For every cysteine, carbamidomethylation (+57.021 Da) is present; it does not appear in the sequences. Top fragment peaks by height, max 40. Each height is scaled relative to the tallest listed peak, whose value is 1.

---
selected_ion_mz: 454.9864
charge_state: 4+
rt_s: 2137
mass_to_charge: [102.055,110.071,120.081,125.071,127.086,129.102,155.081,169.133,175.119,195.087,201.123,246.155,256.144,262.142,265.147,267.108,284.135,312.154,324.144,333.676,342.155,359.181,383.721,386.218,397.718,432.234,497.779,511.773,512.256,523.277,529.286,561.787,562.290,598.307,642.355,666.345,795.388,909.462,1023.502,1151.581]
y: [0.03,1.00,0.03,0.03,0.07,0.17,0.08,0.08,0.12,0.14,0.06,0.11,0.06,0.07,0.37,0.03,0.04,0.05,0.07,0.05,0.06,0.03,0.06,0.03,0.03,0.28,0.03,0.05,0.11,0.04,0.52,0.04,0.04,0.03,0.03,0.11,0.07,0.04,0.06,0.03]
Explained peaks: none made
Proposed sequence: not identified
Precursor neutral mass: 1815.916 Da

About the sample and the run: The material is from Homo sapiens. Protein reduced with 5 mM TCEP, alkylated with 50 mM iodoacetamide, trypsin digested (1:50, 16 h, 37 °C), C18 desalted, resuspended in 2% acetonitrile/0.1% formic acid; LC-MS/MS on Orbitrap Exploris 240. Cleaved with trypsin. Instrument used: Orbitrap Exploris 240. Fragmentation used: HCD.